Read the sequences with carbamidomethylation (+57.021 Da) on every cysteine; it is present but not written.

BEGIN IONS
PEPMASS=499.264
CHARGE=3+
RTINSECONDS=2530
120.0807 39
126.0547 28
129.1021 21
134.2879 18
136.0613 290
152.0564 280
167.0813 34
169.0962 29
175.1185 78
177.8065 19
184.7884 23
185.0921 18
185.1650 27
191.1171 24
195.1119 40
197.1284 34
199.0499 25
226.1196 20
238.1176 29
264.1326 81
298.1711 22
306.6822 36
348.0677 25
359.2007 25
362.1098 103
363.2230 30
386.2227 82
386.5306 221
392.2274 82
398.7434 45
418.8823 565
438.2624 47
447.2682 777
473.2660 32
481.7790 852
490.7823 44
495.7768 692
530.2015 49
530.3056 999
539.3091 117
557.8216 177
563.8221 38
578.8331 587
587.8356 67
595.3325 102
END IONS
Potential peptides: {"GALPPS[Phospho]PALPRPSR": "99%"}
Modifications: phosphorylation on S6 | Monoisotopic mass: 1494.7708 Da | Backbone bonds with an ion: 7 of 13 | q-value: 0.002 | Source protein: Synaptopodin (SYNPO, Q8N3V7) | Measured neutral mass: 1494.770 Da | Residues whose order the peaks leave open: G1-L3, P4-S6, P10-R11, P12-S13
Ions assigned:
167.0813	PS-H2O internal
169.0962	PA internal
175.1185	y1
185.0921	PS internal
195.1119	PP internal
298.1711	y5-NH3²⁺
306.6822	y5²⁺
359.2007	y3
362.1098	PPS[Phospho] internal
363.2230	y6²⁺
398.7434	y7²⁺
418.8823	y11³⁺
438.2624	y8-H2O²⁺
447.2682	y8²⁺
481.7790	y9-H3PO4²⁺
530.2015	PPS[Phospho]PA internal
530.3056	y10-H3PO4²⁺
578.8331	y11-H3PO4²⁺
595.3325	y5-NH3

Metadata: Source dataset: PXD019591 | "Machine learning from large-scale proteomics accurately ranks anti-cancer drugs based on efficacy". Sample source (organism): Homo sapiens. The protein sample was treated with trypsin for digestion. The experiment used Q Exactive Plus as its mass spectrometer.